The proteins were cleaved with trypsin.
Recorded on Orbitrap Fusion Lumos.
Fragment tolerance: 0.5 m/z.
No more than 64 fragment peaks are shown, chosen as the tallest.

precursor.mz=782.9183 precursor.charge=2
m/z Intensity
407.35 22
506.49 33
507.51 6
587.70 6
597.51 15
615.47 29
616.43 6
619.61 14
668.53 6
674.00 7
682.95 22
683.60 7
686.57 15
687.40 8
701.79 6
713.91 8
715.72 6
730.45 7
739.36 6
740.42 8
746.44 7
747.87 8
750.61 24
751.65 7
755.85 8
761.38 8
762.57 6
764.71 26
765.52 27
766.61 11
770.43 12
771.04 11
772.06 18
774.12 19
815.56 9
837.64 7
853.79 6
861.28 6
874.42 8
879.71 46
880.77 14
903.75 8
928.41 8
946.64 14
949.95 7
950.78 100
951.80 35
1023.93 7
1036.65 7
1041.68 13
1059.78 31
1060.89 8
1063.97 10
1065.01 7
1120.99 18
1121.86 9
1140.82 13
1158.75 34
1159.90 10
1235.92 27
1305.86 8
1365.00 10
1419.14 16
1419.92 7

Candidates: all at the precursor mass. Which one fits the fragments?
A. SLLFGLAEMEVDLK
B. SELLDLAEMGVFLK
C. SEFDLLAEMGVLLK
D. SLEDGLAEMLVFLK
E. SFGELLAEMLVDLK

D fits best. How many b and y ions does each candidate match? 5 for A, 8 for B, 4 for C, 20 for D and 4 for E.

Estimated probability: 99%
Assignments:
| m/z | ion |
|---|---|
| 950.78 | y8 |
| 879.71 | y7 |
| 951.80 | y8 isotope |
| 1158.75 | b11 |
| 506.49 | y4 |
| 1059.78 | b10 |
| 615.47 | b6 |
| 1235.92 | y11 |
| 750.61 | y6 |
| 407.35 | y3 |
| 774.12 | precursor-18^2+ |
| 1120.99 | y10 |
| 686.57 | b7 |
| 597.51 | b6-18 |
| 619.61 | y5 |
| 880.77 | y7 isotope |
| 946.64 | b9 |
| 1140.82 | b11-18 |
| 1041.68 | b10-18 |
| 1365.00 | y12 |
| 1063.97 | y9 |
| 1159.90 | b11 isotope |
| 1121.86 | y10 isotope |
| 815.56 | b8 |
| 1060.89 | b10 isotope |
| 1305.86 | b12 |
| 687.40 | b7 isotope |
| 1065.01 | y9 isotope |
| 751.65 | y6 isotope |
| 616.43 | b6 isotope |
| 668.53 | b7-18 |
| 507.51 | y4 isotope |